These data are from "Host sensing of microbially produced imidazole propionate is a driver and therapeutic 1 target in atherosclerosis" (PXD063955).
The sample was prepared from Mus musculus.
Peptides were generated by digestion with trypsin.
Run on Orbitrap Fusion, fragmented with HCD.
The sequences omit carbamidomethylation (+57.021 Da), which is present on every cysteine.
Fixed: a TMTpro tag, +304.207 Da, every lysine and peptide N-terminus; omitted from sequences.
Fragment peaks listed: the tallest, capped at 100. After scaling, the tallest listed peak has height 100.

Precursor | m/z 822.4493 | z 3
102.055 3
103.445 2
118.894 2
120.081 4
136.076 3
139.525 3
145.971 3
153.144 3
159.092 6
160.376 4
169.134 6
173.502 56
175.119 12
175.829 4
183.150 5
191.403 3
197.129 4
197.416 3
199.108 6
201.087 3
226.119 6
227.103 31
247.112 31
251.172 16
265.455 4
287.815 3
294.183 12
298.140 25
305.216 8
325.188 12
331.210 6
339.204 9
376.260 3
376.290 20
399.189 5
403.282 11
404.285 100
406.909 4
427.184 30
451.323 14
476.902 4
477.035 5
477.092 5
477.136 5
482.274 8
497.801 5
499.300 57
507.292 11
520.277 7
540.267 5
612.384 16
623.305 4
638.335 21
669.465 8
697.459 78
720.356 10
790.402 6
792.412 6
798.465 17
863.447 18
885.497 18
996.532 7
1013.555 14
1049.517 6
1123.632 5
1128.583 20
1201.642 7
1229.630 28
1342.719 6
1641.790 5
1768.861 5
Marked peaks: {"y1": 175.12, "y3": 331.21, "y5": 499.30, "y6": 612.38, "y7": 798.47, "y8": 885.50, "y9": 1013.56, "y10": 1128.58, "y11": 1229.63, "y12": 1342.72, "b1": 404.29, "b4": 697.46, "b8": 1123.63, "y5-NH3": 482.27, "y9-NH3": 996.53, "a1": 376.29, "a4": 669.47, "internal PV-CO": 169.13, "internal PV": 197.13, "internal PE-CO": 199.11, "internal EA": 201.09, "internal PAG": 226.12, "internal PE": 227.10, "internal PPV": 294.18, "internal PEA": 298.14, "internal PAGV": 325.19, "internal LPAG": 339.20, "internal PEAE": 427.18, "internal PPVPE": 520.28, "internal PEAEL": 540.27, "internal PVPEAE": 623.31, "E immonium": 102.06, "W immonium": 159.09, "cleaved tag": 305.22}
Hits:
1) VPPVPEAELTDQSWLPAGVR (high)
Chemical formula: C106[13C]7H178N26[15N]2O33
Explained intensity: 66%
Protein: Nucleolar protein 6 (Nol6, Q8R5K4)
Location: 128-147
Taxon: Mus musculus